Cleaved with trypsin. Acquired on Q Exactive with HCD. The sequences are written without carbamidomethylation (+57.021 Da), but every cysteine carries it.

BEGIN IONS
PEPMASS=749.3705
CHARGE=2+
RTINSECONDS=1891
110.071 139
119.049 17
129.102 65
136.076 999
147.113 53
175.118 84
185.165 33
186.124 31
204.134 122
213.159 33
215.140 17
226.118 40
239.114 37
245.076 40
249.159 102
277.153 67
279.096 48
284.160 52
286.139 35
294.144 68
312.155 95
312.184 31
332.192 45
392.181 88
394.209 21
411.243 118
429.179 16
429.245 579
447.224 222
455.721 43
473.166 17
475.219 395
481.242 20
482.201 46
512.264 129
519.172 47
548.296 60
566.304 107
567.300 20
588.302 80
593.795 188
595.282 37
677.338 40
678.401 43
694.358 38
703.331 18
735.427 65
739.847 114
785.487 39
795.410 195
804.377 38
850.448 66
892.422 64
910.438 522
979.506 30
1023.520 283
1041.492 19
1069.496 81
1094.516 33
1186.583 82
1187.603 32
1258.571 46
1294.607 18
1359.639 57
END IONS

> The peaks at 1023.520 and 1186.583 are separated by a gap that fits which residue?
Gap 163.063: tyrosine (Y), residue mass 163.063.

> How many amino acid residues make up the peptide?
Residues: 13.

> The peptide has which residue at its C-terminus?
K (lysine).

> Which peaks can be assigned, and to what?
110.071 imm(H) | 129.102 y1-H2O+ | 136.076 imm(Y) | 147.113 y1+ | 186.124 y2-H2O+ | 204.134 y2+ | 226.118 internal PQ | 249.159 internal IY-CO | 277.153 internal IY | 284.160 a3+ | 294.144 b3-H2O+ | 312.155 b3+ | 332.192 y3+ | 392.181 internal YLD | 429.245 y4+ | 447.224 a4+ | 455.721 y8++ | 475.219 b4+ | 482.201 internal DTQH | 512.264 y9++ | 566.304 y5+ | 588.302 b5+ | 593.795 y10++ | 677.338 y6-NH3+ | 694.358 y6+ | 703.331 b6+ | 795.410 y7+ | 804.377 b7+ | 892.422 y8-H2O+ | 910.438 y8+ | 1023.520 y9+ | 1041.492 a9+ | 1069.496 b9+ | 1186.583 y10+ | 1294.607 b11+

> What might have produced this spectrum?
1) (-17.03)-QSIYLDTQHPQGK [99%]